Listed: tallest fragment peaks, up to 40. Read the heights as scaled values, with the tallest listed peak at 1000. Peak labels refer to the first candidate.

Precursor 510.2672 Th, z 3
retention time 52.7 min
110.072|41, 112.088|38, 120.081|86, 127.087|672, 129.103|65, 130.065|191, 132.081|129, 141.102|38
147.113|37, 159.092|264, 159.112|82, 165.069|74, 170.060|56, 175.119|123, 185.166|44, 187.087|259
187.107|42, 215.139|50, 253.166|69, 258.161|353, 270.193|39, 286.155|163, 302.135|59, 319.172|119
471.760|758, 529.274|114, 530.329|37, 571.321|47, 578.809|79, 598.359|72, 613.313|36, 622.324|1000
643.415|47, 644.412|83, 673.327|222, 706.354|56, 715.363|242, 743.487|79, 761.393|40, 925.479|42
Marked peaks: {"622.324": "y12++", "471.760": "y9++", "258.161": "a2", "159.092": "imm W", "715.363": "y13++", "673.327": "y7", "286.155": "b2", "175.119": "y1", "319.172": "y3", "529.274": "y10++", "159.112": "int. SV-CO", "578.809": "y11++", "302.135": "int. SVD", "706.354": "y13-H2O++", "187.107": "int. SV", "925.479": "y9-NH3", "270.193": "int. LR", "112.088": "imm R-NH3", "613.313": "y12-H2O++"}
Rank 1: VWSVDLRPAGESGR (99%)
PTMs: none
Molecular formula: C66H105N21O21
Calculated mass: 1527.7794 Da
Precursor mass error: +0.2 ppm
Source protein: Pyrrolo-quinoline quinone (Pden_2426, A1B4R9)

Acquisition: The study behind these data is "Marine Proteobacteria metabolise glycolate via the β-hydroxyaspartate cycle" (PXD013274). The sample was sourced from Paracoccus denitrificans PD1222. The sample: strain: PD1222; material: cells; time: mid-exponential phase; extract: SDS lysate, tryptic peptides (SP3). Proteolysis: trypsin. Data were collected on Q Exactive.